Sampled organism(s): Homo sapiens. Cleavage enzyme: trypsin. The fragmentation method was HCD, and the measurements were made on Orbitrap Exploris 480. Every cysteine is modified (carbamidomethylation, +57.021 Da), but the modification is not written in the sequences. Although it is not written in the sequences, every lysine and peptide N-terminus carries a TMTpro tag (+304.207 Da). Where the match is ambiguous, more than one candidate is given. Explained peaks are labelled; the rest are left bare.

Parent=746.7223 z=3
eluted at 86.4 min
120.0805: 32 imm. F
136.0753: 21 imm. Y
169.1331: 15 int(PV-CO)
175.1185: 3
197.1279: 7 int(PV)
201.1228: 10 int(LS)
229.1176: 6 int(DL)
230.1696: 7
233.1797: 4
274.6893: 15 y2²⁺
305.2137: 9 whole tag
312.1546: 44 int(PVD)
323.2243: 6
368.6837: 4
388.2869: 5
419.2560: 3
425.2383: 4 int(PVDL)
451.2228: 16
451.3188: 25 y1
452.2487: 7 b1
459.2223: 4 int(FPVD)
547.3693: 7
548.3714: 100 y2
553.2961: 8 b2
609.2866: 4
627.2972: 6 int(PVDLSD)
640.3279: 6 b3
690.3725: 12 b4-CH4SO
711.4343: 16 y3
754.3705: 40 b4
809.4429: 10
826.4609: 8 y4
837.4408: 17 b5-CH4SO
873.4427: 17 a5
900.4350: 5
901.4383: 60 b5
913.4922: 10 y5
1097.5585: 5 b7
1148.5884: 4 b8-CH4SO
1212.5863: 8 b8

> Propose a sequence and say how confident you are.
M(+15.99)TSNFPVDLSDYPK (prob. 99%)

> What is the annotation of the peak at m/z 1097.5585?
m/z 1097.5585 is assigned as b7, that is, the first 7 residues (MTSNFPV), charge 1+.

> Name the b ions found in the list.
b1, b2, b3, b4, b5, b7 and b8.

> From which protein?
Apolipoprotein B-100 (APOB, P04114), residues 1189 to 1202.

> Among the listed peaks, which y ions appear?
y1, y2, y3, y4 and y5.